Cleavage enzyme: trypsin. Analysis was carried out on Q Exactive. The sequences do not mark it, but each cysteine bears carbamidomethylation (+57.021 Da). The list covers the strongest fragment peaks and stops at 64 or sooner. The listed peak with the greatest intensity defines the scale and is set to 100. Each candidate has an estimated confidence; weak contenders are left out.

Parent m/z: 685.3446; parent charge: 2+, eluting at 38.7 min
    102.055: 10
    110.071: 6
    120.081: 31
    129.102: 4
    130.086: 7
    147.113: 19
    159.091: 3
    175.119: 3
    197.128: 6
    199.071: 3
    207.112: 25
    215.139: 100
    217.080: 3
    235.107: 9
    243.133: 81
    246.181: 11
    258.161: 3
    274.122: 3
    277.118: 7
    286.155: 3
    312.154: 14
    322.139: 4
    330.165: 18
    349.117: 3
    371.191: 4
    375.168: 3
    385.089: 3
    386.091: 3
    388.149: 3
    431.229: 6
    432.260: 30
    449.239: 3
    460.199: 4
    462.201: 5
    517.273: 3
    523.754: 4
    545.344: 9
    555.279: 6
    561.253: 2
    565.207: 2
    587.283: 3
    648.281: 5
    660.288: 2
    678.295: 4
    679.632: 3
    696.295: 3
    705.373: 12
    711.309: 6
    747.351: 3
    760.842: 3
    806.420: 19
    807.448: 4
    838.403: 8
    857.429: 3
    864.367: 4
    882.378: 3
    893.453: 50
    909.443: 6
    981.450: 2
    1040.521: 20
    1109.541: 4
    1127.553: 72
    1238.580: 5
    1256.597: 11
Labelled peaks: a2+ (215.139), b2+ (243.133), y9+ (1127.553), y7+ (893.453), imm(F) (120.081), y3+ (432.260), SF-CO internal (207.112), y8+ (1040.521), y1+ (147.113), y6+ (806.420), b3+ (330.165), b3-H2O+ (312.154), y5+ (705.373), y10+ (1256.597), y2+ (246.181), imm(E) (102.055), y4+ (545.344), SF internal (235.107), y1-NH3+ (130.086), y9-H2O++ (555.279), STCI internal (462.201), y10-H2O+ (1238.580), y1-H2O+ (129.102), SFS internal (322.139), CIW internal (460.199), y9-H2O+ (1109.541), WV-CO internal (258.161), ES internal (217.080), ES-H2O internal (199.071), imm(W) (159.091), TCI internal (375.168), WV internal (286.155), STC internal (349.117), CI internal (274.122)
Best candidate: LESFSTCIWVK
Reliability: very high, 99%
Formula: C63H96N14O18S
Calculated mass: 1368.6748 Da
Mass error: -0.1 ppm
Share of listed intensity explained: 83%
Observed mass: 1368.675 Da
Residues whose order the peaks leave open: none